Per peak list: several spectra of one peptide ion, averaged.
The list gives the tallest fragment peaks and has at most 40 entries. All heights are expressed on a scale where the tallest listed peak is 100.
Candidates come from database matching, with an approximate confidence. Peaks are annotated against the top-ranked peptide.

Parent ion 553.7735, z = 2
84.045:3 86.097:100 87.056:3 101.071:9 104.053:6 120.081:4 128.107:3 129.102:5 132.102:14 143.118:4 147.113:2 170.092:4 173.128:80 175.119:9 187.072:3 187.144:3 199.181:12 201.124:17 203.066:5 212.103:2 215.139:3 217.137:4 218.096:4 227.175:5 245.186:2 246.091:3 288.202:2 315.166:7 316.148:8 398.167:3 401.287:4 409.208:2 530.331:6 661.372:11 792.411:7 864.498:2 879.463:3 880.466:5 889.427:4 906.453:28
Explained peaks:
- 132.102: y1
- 245.186: y2
- 203.066: b2
- 316.148: b3
- 227.175: y2-18
- 84.045: imm(E-18)
- 86.097: imm(L/I)
- 101.071: imm(Q)
- 104.053: imm(M)
Suggested sequence: SDLMGEQTIL [good]
Modifications: none
Cleavages seen: 4 of 9
Protein: Ketol-acid reductoisomerase (NADP(+)) (ilvC, P05793)
Location: 216-225
Species: Escherichia coli

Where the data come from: Sample from Escherichia coli. Ion dissociation was performed by HCD.